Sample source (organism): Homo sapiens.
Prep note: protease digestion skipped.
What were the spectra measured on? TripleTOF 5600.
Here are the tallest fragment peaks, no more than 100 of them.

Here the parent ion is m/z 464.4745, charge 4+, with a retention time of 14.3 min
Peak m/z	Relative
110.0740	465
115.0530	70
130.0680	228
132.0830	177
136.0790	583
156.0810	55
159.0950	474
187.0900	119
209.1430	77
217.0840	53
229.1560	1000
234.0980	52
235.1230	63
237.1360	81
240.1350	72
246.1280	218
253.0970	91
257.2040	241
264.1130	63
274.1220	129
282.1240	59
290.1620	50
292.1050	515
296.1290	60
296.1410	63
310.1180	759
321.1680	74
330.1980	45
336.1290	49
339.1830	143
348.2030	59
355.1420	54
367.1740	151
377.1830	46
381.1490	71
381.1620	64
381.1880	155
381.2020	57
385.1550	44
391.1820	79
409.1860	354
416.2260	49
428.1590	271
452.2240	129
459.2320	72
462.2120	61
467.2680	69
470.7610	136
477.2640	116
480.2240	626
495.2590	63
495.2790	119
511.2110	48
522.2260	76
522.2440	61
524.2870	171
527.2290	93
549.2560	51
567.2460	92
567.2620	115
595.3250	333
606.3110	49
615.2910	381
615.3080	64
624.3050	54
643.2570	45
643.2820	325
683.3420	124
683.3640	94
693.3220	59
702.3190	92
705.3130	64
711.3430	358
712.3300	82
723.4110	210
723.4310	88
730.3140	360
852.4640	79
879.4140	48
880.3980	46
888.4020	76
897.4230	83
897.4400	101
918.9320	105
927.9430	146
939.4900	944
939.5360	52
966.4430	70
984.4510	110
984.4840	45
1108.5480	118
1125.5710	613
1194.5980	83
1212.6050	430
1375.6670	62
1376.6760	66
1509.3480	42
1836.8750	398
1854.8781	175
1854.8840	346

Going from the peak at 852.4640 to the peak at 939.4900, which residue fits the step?
A residue mass of 87.0320, that of serine (S), matches the observed gap of 87.0260.

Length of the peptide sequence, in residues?
It has 17 residues.

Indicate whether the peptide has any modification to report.
No modifications to list.

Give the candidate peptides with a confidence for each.
GDHVAYSWSEKAGTHPL [99%]

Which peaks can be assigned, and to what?
229.1560: y2 +PL
467.2680: y4 +TH
524.2870: y5 +G
595.3250: y6 +A
723.4110: y7 +K
852.4640: y8 +E
939.4900: y9 +S
1125.5710: y10 +W
1212.6050: y11 +S
1375.6670: y12 +Y
459.2320: y12+++
310.1180: b3 +GDH
409.1860: b4 +V
480.2240: b5 +A
643.2820: b6 +Y
730.3140: b7 +S
348.2030: y3-H2O
1108.5480: y10-NH3
1194.5980: y11-H2O
292.1050: b3-H2O
391.1820: b4-H2O
462.2120: b5-H2O
712.3300: b7-H2O
282.1240: a3
381.1880: a4
452.2240: a5
615.2910: a6
702.3190: a7
927.9430: p++
1854.8840: p
209.1430: HV-CO internal
217.0840: SE internal
235.1230: HP internal
237.1360: HV internal
246.1280: SW-CO internal
253.0970: DH internal
274.1220: SW internal
296.1410: GTH internal
367.1740: AGTH internal
110.0740: immonium H
136.0790: immonium Y
159.0950: immonium W
1376.6760: y12 isotope

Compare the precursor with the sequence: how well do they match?
The calculated m/z equals 464.4747; accordingly, the error equals -0.4 ppm.

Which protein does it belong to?
Signaling lymphocytic activation molecule (SLAMF1, Q13291), residues 169 to 185.